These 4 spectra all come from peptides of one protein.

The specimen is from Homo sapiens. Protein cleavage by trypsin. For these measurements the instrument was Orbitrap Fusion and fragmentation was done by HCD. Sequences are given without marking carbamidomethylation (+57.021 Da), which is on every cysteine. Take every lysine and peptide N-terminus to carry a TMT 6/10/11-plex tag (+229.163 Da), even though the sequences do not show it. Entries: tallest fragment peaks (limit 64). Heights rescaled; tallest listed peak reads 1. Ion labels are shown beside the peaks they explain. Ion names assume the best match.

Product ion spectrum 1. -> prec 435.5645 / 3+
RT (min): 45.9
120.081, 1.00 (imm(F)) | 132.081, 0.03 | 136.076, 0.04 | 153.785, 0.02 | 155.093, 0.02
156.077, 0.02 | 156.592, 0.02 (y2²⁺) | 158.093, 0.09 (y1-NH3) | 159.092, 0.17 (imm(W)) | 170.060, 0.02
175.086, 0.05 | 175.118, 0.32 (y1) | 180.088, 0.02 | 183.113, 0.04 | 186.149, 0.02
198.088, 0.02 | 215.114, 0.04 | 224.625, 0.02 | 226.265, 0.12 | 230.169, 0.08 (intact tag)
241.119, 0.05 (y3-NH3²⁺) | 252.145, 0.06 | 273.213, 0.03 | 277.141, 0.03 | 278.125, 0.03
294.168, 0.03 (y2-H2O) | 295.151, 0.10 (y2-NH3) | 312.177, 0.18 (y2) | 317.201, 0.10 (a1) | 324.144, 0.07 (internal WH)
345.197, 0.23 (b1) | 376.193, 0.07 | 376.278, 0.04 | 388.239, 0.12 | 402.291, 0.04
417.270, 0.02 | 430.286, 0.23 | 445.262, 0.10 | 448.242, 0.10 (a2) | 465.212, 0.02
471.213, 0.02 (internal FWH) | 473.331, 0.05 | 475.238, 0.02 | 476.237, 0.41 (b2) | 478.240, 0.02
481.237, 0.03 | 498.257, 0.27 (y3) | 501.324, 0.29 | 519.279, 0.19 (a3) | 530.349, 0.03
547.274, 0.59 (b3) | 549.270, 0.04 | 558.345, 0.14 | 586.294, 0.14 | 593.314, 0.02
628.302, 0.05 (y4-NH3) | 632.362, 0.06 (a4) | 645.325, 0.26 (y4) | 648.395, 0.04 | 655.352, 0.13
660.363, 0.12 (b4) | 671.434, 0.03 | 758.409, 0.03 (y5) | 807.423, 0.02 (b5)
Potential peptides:
1. DMAIFWHR (prob. 99%)

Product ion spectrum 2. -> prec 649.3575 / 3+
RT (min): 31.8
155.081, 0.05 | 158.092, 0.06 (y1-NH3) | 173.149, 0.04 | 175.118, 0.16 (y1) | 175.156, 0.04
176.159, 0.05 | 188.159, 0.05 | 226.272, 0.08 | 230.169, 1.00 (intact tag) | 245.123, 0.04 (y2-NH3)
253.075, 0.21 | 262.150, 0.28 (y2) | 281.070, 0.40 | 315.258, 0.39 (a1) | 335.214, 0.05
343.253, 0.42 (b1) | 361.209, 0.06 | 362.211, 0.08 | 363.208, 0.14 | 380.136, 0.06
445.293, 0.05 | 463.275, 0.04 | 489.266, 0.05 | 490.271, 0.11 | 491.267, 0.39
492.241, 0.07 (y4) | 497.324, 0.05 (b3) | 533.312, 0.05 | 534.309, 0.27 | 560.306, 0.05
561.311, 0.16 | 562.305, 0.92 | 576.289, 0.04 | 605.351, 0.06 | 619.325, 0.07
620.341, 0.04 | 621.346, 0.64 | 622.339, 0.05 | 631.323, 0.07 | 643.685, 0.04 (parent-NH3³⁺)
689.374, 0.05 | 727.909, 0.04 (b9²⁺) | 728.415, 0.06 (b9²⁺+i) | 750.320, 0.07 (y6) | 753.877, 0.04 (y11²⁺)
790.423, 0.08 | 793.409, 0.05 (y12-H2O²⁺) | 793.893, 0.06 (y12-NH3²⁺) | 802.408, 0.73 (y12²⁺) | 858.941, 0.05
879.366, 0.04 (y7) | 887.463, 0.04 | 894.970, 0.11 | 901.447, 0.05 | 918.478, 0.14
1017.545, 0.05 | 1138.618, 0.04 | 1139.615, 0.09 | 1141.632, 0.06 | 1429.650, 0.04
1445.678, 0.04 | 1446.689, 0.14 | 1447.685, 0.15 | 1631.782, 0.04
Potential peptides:
1. IPGVNKEEETESR (prob. 99%)

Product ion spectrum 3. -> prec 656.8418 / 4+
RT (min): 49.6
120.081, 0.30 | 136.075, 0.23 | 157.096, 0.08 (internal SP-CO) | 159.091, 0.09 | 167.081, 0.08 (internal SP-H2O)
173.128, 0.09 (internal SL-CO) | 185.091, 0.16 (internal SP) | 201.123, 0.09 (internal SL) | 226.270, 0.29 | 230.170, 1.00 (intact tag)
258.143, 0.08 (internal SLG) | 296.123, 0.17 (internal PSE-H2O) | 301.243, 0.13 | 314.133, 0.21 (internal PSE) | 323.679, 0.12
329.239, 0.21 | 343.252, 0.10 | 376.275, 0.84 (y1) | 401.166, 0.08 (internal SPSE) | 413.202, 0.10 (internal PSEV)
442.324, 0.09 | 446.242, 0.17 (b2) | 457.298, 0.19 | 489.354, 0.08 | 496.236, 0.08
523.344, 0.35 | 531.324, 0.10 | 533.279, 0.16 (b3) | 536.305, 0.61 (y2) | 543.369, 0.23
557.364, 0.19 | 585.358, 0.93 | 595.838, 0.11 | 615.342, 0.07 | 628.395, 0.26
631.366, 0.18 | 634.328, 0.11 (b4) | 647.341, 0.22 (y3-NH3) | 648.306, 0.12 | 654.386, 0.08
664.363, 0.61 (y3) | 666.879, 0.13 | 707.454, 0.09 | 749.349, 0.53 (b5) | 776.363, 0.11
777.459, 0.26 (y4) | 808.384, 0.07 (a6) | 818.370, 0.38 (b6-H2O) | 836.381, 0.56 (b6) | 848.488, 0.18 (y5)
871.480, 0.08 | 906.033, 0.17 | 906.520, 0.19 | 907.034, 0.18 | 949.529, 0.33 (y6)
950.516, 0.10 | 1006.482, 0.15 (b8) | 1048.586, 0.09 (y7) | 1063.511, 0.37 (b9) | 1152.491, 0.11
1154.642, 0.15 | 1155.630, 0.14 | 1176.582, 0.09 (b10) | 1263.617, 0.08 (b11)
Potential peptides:
1. SESTDSLGGLSPSEVTAIQCK (prob. 99%)

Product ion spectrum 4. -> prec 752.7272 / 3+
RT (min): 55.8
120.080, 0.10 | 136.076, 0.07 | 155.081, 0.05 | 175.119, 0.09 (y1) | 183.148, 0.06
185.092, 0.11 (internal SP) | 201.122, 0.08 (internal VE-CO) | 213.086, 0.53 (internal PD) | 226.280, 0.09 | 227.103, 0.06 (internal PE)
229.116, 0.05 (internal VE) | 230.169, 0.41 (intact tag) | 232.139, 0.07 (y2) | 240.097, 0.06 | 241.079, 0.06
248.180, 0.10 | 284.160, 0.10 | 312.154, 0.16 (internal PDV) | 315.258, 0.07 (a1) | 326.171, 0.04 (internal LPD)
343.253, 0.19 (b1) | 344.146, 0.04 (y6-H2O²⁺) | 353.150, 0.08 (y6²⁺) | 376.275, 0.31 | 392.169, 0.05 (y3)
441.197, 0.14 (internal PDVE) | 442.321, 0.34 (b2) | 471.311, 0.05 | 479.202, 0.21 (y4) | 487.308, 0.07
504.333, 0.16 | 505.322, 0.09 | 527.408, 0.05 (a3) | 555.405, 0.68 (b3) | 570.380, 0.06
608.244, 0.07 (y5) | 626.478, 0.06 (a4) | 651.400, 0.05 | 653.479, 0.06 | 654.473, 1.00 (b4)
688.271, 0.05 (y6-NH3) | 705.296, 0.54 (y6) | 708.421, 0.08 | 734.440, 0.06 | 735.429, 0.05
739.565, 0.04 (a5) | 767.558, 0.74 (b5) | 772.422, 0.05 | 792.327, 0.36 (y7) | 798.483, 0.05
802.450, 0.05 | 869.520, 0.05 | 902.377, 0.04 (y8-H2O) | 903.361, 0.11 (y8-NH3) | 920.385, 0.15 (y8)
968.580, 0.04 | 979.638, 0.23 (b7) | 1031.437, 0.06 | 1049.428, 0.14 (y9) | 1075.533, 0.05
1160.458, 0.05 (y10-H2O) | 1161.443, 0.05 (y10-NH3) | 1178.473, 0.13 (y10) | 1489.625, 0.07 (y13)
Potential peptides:
1. LVLVLPDVEEQSPESCGR (prob. 99%)

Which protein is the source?
Germinal-center associated nuclear protein (MCM3AP, O60318).